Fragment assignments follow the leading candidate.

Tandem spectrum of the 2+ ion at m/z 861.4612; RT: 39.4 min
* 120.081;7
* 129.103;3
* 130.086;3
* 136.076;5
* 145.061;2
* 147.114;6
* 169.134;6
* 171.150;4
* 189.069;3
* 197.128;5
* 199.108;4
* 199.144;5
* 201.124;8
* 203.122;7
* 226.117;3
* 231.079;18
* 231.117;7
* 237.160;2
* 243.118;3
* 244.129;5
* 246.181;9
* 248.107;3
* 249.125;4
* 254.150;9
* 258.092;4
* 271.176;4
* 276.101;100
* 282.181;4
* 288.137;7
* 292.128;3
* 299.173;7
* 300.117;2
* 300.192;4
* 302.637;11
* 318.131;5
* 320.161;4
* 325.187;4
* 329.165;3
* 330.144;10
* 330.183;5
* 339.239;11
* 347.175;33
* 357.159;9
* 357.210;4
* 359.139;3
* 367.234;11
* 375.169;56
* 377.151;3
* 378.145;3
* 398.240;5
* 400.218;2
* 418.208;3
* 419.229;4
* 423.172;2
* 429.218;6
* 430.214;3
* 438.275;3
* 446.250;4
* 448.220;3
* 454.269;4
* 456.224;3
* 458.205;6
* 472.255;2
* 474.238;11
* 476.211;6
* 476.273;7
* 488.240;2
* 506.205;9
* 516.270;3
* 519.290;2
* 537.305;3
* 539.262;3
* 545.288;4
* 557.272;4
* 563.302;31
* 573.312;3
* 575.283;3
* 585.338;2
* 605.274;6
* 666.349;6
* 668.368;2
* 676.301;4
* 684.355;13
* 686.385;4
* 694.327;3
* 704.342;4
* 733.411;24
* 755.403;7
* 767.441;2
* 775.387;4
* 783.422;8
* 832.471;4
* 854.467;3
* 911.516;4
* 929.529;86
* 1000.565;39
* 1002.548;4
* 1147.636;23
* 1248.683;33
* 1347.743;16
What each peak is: 276.101: b3, 929.529: y9, 375.169: b4, 1000.565: y10, 1248.683: y12, 347.175: a4, 563.302: y5, 733.411: y7, 1147.636: y11, 1347.743: y13, 367.234: internal-PVGI, 474.238: b5, 246.181: y2, 254.150: internal-PVG, 357.159: b4-H2O, 201.124: internal-VT, 476.273: y4, 120.081: imm(F), 231.117: internal-MV, 203.122: internal-MV-CO, 288.137: internal-GMV, 147.114: y1, 169.134: internal-PV-CO, 330.183: internal-MVV, 199.144: internal-VV, 318.131: internal-STE, 197.128: internal-PV, 911.516: y9-H2O, 320.161: internal-TFA, 454.269: internal-PVGIS, 557.272: b6-H2O, 282.181: internal-VVT-H2O, 419.229: internal-VTFA, 171.150: internal-VV-CO, 832.471: y8, 249.125: internal-TF, 545.288: y5-H2O, 775.387: b8-H2O, 357.210: y3-H2O, 704.342: b7-H2O, 258.092: b3-H2O, 300.192: internal-VVT, 325.187: internal-APVG, 456.224: b5-H2O, 129.103: y1-H2O, 575.283: b6, 189.069: internal-GM, 248.107: a3, 130.086: y1-NH3, 300.117: internal-STE-H2O, 145.061: b2
Top hit: SGMVVTFAPVGISTEVK - 0.99
Modifications: none | Elemental formula: C77H128N18O24S | Calculated monoisotopic mass: 1720.9070 Da | Precursor error: +0.5 ppm | Matched intensity: 74% | Bonds covered: 13 of 16

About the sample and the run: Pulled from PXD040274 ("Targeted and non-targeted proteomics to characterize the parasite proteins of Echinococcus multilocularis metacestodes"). The sample is from Echinococcus multilocularis. Sample conditions: material: metacestode vesicle tissue; method: nanoLC C18, Q Exactive, data-dependent label-free. Protein cleavage by trypsin. Note that fragmentation was by HCD.